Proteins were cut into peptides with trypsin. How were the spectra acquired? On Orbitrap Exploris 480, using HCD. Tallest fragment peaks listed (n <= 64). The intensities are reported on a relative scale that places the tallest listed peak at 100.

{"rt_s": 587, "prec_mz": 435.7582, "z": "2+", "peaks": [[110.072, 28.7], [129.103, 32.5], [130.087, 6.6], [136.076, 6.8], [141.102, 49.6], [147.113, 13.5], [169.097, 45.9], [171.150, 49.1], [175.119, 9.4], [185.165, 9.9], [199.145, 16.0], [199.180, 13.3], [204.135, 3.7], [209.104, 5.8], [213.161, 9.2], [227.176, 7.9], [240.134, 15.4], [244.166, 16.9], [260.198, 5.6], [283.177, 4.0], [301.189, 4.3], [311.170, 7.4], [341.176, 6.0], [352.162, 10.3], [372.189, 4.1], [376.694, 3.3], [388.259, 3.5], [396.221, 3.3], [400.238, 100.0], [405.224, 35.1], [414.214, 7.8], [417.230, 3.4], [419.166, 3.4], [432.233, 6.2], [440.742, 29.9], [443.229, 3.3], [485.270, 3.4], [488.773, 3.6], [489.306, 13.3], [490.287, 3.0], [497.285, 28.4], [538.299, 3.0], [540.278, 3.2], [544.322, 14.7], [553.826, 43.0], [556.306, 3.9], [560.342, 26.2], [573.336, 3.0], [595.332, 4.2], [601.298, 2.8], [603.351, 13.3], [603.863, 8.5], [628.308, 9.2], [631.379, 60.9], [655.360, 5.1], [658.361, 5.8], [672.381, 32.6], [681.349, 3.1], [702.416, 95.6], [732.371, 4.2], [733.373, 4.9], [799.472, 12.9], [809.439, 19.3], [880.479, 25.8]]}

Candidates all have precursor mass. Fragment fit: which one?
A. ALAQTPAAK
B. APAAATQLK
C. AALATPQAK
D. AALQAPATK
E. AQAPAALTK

Answer: B

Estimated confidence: secure
Fragment assignments: y1-H2O 129.103, y1-NH3 130.087, a2 141.102, y1 147.113, b2 169.097, b3 240.134, y2 260.198, a4 283.177, b4 311.170, int(AATQ) 372.189, y3 388.259, y8^2 400.238, y4 489.306, int(PAAATQ) 540.278, y5 560.342, y6 631.379, y7 702.416, y8 799.472